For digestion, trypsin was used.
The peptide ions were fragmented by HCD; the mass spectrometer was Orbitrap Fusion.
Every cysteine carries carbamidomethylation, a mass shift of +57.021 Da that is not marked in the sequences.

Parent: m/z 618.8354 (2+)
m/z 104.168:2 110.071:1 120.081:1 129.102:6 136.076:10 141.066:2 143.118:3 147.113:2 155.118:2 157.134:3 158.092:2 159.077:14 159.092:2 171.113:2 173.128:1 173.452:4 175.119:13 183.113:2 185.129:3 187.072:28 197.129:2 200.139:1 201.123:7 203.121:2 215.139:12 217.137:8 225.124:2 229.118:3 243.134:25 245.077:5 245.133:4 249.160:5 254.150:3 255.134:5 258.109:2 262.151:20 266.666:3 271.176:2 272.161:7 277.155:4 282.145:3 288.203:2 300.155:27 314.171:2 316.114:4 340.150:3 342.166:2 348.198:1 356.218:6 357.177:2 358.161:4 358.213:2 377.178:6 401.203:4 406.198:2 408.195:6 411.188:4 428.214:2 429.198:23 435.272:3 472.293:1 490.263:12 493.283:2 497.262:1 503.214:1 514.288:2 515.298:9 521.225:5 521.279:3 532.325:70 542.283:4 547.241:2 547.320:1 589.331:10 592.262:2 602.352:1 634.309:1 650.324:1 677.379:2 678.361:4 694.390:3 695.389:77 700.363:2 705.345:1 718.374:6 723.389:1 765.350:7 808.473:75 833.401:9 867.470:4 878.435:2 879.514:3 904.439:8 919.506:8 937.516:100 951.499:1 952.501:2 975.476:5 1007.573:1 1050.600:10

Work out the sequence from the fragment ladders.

Precursor record: m/z 618.8354 | charge 2+ | neutral mass 1235.656 Da.

From the C-terminus, the y series, with water plus one proton (19.018) as its origin:
y1 175.119: +156.101 = R
y2 288.203: +113.084 = L/I
y3 435.272: +147.069 = F
y4 532.325: +97.053 = P
y5 695.389: +163.064 = Y
y6 808.473: +113.084 = L/I
y7 937.516: +129.043 = E
y8 1050.600: +113.084 = L/I
Delta (MH+ - last y): 186.06 = tentatively W, or A + D, or E + G, order unknown

b ladder as read from the N-terminus, with a proton (1.007) as the base:
b 187.072: +186.065 = tentatively W, or A + D, or E + G, order unknown
b 300.155: +113.083 = L/I
b 429.198: +129.043 = E
b 542.283: +113.085 = L/I
b 705.345: +163.062 = Y

Putting the steps together: {186.065}LELYPFLR. This is not a full sequence. Mass does not tell L from I, so L stands for either.

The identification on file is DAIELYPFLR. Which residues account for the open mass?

DA weighs 186.064, for the gap of 186.065.
Total: 1235.655 Da calculated, 1235.656 Da from the precursor.

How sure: secure
Matched peaks: {"immonium F": 120.081, "immonium Y": 136.076, "int(AI-CO)": 157.134, "y1-NH3": 158.092, "a2": 159.077, "y1": 175.119, "int(AI)": 185.129, "b2": 187.072, "int(IE-CO)": 215.139, "int(IE-H2O)": 225.124, "int(IE)": 243.134, "int(LY-CO)": 249.160, "y2-NH3": 271.176, "a3": 272.161, "int(LY)": 277.155, "b3-H2O": 282.145, "y2": 288.203, "b3": 300.155, "int(AIE)": 314.171, "y5²⁺": 348.198, "int(IEL)": 356.218, "int(PFL)": 358.213, "a4": 401.203, "int(ELY)": 406.198, "b4-H2O": 411.188, "b4": 429.198, "y3": 435.272, "a5": 514.288, "y4-NH3": 515.298, "y4": 532.325, "b5": 542.283, "y5-NH3": 678.361, "y5": 695.389, "b6": 705.345, "y6": 808.473, "y7-H2O": 919.506, "y7": 937.516, "y8": 1050.600}
Likely interfering peptide: MIYIEDIAADEVLDSR/3 at m/z 618.31, with b2 245.133, y2 262.151, y3 377.178, b3 408.195, y4 490.263, b4 521.279, y5 589.331, b5 650.324, y6 718.374, b6 765.350, y7 833.401, b7 878.435, y8 904.439, y9 975.476